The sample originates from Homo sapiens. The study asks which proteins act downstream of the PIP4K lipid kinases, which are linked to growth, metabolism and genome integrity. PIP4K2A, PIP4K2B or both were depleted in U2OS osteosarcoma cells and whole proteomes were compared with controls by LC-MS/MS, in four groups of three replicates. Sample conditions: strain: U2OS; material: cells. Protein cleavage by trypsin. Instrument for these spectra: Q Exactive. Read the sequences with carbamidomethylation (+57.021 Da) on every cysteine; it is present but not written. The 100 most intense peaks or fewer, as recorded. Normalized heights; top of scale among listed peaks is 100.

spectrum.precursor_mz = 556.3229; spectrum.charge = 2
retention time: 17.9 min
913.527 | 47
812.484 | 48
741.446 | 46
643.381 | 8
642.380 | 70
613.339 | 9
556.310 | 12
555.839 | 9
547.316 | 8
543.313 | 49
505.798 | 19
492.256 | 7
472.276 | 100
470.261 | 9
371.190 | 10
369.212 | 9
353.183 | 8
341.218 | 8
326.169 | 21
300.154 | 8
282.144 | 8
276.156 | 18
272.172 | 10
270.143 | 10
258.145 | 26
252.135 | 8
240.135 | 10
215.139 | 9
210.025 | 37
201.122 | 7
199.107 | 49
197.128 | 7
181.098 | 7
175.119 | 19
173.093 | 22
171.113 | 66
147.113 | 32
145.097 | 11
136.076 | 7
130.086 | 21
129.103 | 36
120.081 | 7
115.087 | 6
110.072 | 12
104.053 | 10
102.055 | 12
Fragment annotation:
- y1, 147.113
- y2, 276.156
- y4, 472.276
- y5, 543.313
- y6, 642.380
- y7, 741.446
- y8, 812.484
- y9, 913.527
- y10(2+), 505.798
- b2, 199.107
- b3, 300.154
- b4, 371.190
- b5, 470.261
- y1-H2O, 129.103
- y1-NH3, 130.086
- y2-H2O, 258.145
- b2-H2O, 181.098
- b3-H2O, 282.144
- b4-H2O, 353.183
- a2, 171.113
- precursor-H2O(2+), 547.316
- internal TA-CO, 145.097
- internal TA, 173.093
- internal PV, 197.128
- internal PTA-H2O, 252.135
- internal PTA, 270.143
- internal PVE, 326.169
- internal AVVA, 341.218
- internal PTAV, 369.212
- immonium E, 102.055
- y6 iso1, 643.381
First choice: TPTAVVAPVEK
Estimated confidence: 99%
Monoisotopic mass: 1110.6285 Da
Protein: CAP-Gly domain-containing linker protein 1 (CLIP1, P30622)
Location: 25-35
Measured neutral mass: 1110.631 Da